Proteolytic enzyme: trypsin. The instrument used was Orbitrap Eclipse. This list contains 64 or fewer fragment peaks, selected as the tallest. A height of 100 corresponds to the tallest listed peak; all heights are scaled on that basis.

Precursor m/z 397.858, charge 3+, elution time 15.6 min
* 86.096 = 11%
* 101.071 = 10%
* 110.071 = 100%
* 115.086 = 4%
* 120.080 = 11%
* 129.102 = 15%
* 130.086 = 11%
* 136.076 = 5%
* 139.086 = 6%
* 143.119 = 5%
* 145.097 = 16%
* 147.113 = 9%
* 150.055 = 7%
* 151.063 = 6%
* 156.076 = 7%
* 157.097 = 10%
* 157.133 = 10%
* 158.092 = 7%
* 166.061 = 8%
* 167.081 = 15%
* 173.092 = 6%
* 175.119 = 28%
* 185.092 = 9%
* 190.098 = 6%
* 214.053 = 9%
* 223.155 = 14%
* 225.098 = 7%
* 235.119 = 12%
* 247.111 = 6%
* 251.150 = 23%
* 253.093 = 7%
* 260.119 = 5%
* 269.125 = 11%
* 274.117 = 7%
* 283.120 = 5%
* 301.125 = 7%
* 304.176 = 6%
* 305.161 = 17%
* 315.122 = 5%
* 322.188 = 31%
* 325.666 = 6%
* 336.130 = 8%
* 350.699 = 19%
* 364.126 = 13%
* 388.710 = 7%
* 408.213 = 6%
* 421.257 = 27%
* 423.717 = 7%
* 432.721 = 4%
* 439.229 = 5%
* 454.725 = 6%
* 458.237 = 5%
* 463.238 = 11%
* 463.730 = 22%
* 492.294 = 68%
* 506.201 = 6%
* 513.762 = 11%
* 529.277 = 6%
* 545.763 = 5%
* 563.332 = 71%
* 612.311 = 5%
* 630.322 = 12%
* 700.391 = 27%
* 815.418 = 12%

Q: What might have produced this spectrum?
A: TM[Oxidation]QDHAAVFR [confident]

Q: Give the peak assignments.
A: 110.07 = Imm-H | 563.33 = y5 | 492.29 = y4 | 322.19 = y2 | 175.12 = y1 | 421.26 = y3 | 700.39 = y6 | 463.73 = y8-NH3²⁺ | 350.70 = y6²⁺ | 305.16 = y2-NH3 | 815.42 = y7 | 120.08 = Imm-F | 463.24 = y8-H2O²⁺ | 513.76 = y9-CH4SO²⁺ | 101.07 = Imm-Q | 185.09 = b2-CH4SO | 253.09 = internal DH | 158.09 = y1-NH3 | 225.10 = internal DH-CO | 304.18 = y2-H2O | 408.21 = y7²⁺ | 545.76 = y9²⁺ | 315.12 = b5²⁺

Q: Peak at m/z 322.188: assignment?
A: Peak at m/z 322.188, assigned y2: the last 2 residues (FR), charge 1+.

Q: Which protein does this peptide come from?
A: Succinate dehydrogenase [ubiquinone] flavoprotein subunit, mitochondrial (TGME49_215590, A0A125YI83), residues 538 to 547.